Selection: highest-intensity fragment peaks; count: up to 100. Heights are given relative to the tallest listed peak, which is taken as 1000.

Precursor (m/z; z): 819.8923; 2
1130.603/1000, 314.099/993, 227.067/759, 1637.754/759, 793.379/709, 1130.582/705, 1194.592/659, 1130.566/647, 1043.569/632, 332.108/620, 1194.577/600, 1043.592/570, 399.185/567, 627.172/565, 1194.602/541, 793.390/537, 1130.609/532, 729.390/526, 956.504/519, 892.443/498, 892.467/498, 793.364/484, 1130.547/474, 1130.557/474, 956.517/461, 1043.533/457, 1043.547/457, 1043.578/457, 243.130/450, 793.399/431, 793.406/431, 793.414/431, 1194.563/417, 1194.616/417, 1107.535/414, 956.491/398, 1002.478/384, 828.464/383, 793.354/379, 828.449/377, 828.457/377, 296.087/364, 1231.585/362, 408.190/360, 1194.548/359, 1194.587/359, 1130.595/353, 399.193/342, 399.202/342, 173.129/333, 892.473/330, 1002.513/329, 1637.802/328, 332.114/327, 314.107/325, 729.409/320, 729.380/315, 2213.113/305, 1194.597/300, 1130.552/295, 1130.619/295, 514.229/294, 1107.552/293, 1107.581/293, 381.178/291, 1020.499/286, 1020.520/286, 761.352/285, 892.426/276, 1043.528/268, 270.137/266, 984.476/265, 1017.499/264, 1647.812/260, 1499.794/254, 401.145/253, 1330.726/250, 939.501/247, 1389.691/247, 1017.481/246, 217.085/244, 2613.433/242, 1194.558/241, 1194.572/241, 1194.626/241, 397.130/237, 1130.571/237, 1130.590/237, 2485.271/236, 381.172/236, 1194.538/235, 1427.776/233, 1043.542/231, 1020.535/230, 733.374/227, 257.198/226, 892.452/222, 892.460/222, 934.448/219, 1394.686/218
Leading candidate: EDSLSSQVRTQM(ox)EL
Confidence: 0.99
PTMs: oxidation on M12; Formula: C65H111N19O28S; Monoisotopic mass: 1637.7567 Da; Precursor error: +8.2 ppm; Matched intensity: 25%; Backbone bonds with an ion: 9 of 13; Species: Homo sapiens; Residues whose order the peaks leave open: E1-D2, T10-Q11, M12-L14
Annotation:
- 217.085: a2
- 227.067: b2-H2O
- 243.130: y2-H2O
- 314.099: b3-H2O
- 332.108: b3
- 408.190: y3
- 514.229: b5-H2O
- 729.390: y6-CH4SO
- 793.390: y6
- 828.457: y7-CH4SO
- 892.452: y7
- 956.517: y8-CH4SO
- 984.476: b9-H2O
- 1002.478: b9
- 1002.513: y8-H2O
- 1020.520: y8
- 1043.547: y9-CH4SO
- 1107.552: y9
- 1130.582: y10-CH4SO
- 1194.577: y10
- 1231.585: b11
- 1394.686: y12

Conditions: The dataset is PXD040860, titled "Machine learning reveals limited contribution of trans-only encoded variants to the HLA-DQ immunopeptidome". organism=Homo sapiens. Experimental condition: run type: fraction series; strain: IHW09013; material: HLA-homozygous B lymphoblastoid cells; medium: RPMI with 15% fetal bovine serum and sodium pyruvate; extract: HLA-DQ-bound peptides (SPVL3 antibody affinity eluate); fraction: RP-HPLC fraction 21. Proteolytic digestion was not part of the sample preparation. Instrument | TripleTOF 5600.